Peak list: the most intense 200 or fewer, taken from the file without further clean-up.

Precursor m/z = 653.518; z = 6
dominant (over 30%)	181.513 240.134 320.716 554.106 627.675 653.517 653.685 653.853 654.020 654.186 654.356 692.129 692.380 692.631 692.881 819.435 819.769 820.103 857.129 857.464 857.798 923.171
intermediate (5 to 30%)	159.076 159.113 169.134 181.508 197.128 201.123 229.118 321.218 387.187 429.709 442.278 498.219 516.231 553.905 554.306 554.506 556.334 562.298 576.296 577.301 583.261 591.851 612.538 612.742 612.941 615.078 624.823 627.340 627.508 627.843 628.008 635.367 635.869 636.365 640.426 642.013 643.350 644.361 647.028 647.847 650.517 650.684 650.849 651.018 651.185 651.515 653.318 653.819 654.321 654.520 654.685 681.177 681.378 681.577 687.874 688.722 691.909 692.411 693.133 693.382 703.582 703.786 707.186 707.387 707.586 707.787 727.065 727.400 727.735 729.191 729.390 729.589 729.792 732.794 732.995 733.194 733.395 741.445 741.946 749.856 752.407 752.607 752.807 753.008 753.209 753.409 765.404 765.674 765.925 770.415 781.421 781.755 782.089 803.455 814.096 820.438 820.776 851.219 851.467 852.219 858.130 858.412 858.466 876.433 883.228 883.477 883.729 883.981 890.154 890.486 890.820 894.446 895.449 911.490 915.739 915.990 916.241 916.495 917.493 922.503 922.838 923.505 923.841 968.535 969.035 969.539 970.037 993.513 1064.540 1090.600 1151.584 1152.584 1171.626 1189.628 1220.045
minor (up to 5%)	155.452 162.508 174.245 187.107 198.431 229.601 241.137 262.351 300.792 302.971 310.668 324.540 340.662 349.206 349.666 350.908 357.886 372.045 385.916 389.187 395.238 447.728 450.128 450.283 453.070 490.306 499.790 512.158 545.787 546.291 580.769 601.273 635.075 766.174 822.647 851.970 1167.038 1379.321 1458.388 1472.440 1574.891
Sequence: ASVEEWRPPVPVINYDKPQNDVLSALDKDPIVRR [0.99]
Intensity explained: 44%
Bond coverage: 20 of 33
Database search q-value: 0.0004
Protein match: Uncharacterized protein (CHLRE_11g467640v5, A8JA22)
Protein positions: 20-53
Species: Chlamydomonas reinhardtii
Observed mass: 3915.064 Da
Stretches of unproven order: A1-S2, V3-E4, W6-R7, P8-V10, P18-D21, K28-D29, P30-R34
Assigned peaks: 159.08 b2, 240.13 b3-18, 241.14 b3-18 isotope, 320.72 y5^2+, 321.22 y5^2+ isotope, 387.19 b4, 429.71 b7^2+, 442.28 y7^2+, 450.28 int RPPV, 490.31 int PPVPV, 498.22 b5-18, 499.79 y8^2+, 516.23 b5, 556.33 y9^2+, 576.30 b10^2+, 591.85 y10^2+, 601.27 int EEWR, 624.82 b11^2+, 635.37 y11^2+, 635.87 y11^2+ isotope, 640.43 y5, 650.52 precursor-18^6+, 650.68 precursor-17^6+, 650.85 precursor-17^6+ isotope, 651.02 precursor-17^6+ 2nd isotope, 651.19 precursor-17^6+ 3rd isotope, 653.52 precursor^6+, 653.69 precursor^6+ isotope, 653.85 precursor^6+ 2nd isotope, 654.02 precursor^6+ 3rd isotope, 688.72 y18^3+, 691.91 y12^2+, 692.41 y12^2+ isotope, 727.07 y19^3+, 727.40 y19^3+ isotope, 727.74 y19^3+ 2nd isotope, 741.45 y13^2+, 741.95 y13^2+ isotope, 781.42 y20^3+, 781.76 y20^3+ isotope, 782.09 y20^3+ 2nd isotope, 819.44 y21^3+, 819.77 y21^3+ isotope, 820.10 y21^3+ 2nd isotope, 820.44 y21^3+ 3rd isotope, 857.13 y22^3+, 857.46 y22^3+ isotope, 857.80 y22^3+ 2nd isotope, 858.13 y22^3+ 3rd isotope, 858.41 b7, 890.15 y23^3+, 890.49 y23^3+ isotope, 890.82 y23^3+ 2nd isotope, 911.49 y16-17^2+, 922.50 y24^3+, 922.84 y24^3+ isotope, 923.17 y24^3+ 2nd isotope, 923.51 y24^3+ 3rd isotope, 968.54 y17^2+, 969.04 y17^2+ isotope, 969.54 y17^2+ 2nd isotope, 970.04 y17^2+ 3rd isotope, 1151.58 b10, 1152.58 b10 isotope, 1171.63 y20^2+

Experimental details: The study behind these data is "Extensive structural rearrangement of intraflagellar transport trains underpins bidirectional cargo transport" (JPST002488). This sample is of Chlamydomonas reinhardtii origin. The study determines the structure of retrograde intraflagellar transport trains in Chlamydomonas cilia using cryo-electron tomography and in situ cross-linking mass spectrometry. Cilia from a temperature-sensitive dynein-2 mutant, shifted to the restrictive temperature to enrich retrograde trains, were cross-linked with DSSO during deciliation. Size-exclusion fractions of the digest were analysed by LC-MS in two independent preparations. Recorded for this sample: strain: CC-4422 (dhc1b-3, mt+); genotype: dhc1b-3 temperature-sensitive dynein-2 heavy chain mutant; material: cilia; treatment: 34 °C for 10 hours, in situ DSSO cross-linking; medium: Tris-acetate-phosphate (TAP); extract: DSSO cross-linked peptides, size exclusion chromatography fraction; fraction: SEC A4. Proteolysis: trypsin. Instrument: Orbitrap Eclipse.